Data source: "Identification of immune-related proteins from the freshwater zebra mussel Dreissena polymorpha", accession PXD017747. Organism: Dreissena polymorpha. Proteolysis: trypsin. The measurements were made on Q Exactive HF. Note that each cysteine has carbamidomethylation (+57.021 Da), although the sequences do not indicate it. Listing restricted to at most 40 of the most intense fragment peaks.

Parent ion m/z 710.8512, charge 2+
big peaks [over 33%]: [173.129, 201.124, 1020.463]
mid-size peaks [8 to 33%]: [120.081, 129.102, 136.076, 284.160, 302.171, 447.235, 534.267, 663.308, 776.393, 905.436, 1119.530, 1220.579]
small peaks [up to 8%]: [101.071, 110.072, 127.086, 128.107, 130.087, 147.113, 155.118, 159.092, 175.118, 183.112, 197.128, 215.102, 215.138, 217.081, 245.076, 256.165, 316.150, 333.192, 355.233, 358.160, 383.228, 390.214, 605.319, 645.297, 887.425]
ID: SLTVDELESGGWK [0.99]
Modifications: none
Chemical formula: C62H97N15O23
Matched intensity: 87%
Bonds covered: 11 of 12
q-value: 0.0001
Measured neutral mass: 1419.688 Da
Order not shown by the fragments: S1-L2
Peak assignments: y1 at 147.113, y2 at 333.192, y3 at 390.214, y4 at 447.235, y5 at 534.267, y6 at 663.308, y7 at 776.393, y8 at 905.436, y9 at 1020.463, y10 at 1119.530, y11 at 1220.579, b2 at 201.124, b3 at 302.171, y1-H2O at 129.102, y1-NH3 at 130.087, b2-H2O at 183.112, b3-H2O at 284.160, b4-H2O at 383.228, a2 at 173.129, internal-LT-H2O at 197.128, internal-VD at 215.102, internal-LT at 215.138, internal-ES at 217.081, internal-DE at 245.076, internal-TVD at 316.150, internal-DEL at 358.160, Imm-W at 159.092